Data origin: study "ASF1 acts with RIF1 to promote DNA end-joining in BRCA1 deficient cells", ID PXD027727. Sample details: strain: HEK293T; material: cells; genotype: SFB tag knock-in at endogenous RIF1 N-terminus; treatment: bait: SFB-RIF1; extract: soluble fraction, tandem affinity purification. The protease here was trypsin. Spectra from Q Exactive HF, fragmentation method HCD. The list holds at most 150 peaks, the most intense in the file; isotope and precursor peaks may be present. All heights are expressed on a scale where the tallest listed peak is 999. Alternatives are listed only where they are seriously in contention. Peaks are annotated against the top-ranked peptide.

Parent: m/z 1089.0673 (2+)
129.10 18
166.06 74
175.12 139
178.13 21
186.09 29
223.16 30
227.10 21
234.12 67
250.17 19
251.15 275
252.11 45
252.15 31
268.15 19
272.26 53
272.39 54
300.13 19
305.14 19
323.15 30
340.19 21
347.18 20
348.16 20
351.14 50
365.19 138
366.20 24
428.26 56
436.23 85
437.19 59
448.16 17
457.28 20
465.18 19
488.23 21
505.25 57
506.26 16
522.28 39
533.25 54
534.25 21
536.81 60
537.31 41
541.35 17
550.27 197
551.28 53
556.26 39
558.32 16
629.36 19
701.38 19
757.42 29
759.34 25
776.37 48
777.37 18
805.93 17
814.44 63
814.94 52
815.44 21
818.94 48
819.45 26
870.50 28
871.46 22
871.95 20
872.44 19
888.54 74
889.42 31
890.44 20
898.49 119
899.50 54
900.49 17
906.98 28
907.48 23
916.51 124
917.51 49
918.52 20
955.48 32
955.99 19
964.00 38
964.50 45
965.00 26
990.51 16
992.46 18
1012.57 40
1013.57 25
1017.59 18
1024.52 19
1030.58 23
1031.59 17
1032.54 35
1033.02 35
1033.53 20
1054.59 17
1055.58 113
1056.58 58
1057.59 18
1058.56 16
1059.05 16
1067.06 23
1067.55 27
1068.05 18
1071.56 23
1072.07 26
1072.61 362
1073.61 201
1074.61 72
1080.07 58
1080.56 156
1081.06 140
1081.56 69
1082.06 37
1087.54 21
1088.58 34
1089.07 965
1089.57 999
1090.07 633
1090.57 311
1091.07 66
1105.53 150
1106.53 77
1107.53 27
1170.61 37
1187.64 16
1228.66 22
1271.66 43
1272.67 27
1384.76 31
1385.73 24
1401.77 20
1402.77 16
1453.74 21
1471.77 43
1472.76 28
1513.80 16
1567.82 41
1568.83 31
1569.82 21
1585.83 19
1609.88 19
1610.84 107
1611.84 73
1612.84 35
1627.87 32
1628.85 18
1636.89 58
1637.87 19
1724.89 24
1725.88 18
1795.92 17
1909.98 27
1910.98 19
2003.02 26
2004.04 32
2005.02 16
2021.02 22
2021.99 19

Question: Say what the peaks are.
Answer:
mz,ion
175.12,y1
1072.61,y9
536.81,y9 2+
1187.64,y10
1401.77,y12
701.38,y12 2+
1627.87,y14
814.44,y14 2+
871.46,y15 2+
906.98,y16 2+
964.00,y17 2+
1032.54,y18 2+
251.15,b2
365.19,b3
436.23,b4
550.27,b5
776.37,b7
990.51,b9
1105.53,b10
2003.02,b18
558.32,y4-NH3
629.36,y5-NH3
757.42,y6-NH3
870.50,y7-NH3
1055.58,y9-NH3
1170.61,y10-NH3
1271.66,y11-NH3
1513.80,y13-NH3
1610.84,y14-NH3
805.93,y14-NH3 2+
1724.89,y15-NH3
1795.92,y16-NH3
955.48,y17-NH3 2+
347.18,b3-H2O
348.16,b3-NH3
533.25,b5-NH3
872.44,b8-NH3
223.16,a2
522.28,a5
1080.07,precursor-H2O 2+
1080.56,precursor-NH3 2+
1089.07,precursor 2+
186.09,int. NA
227.10,int. PE
252.11,int. HN
300.13,int. NAN
323.15,int. HNA
340.19,int. PEL
437.19,int. HNAN
556.26,int. PELTD
252.15,b2 13C
366.20,b3 13C
534.25,b5-NH3 13C
537.31,y9 2+ 13C
551.28,b5 13C
777.37,b7 13C
814.94,y14 2+ 13C
815.44,y14 2+ 13C2
907.48,y16 2+ 13C
964.50,y17 2+ 13C
965.00,y17 2+ 13C2
1056.58,y9-NH3 13C
1057.59,y9-NH3 13C2
1073.61,y9 13C
1074.61,y9 13C2
1081.06,precursor-NH3 2+ 13C
1081.56,precursor-NH3 2+ 13C2
1082.06,precursor-NH3 2+ 13C3
1089.57,precursor 2+ 13C
1090.07,precursor 2+ 13C2
1090.57,precursor 2+ 13C3
1106.53,b10 13C
1107.53,b10 13C2
1272.67,y11-NH3 13C
1402.77,y12 13C
1611.84,y14-NH3 13C
1612.84,y14-NH3 13C2
1725.88,y15-NH3 13C
2004.04,b18 13C

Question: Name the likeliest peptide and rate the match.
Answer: IHNANPELTDGQIQAMLRR [99%]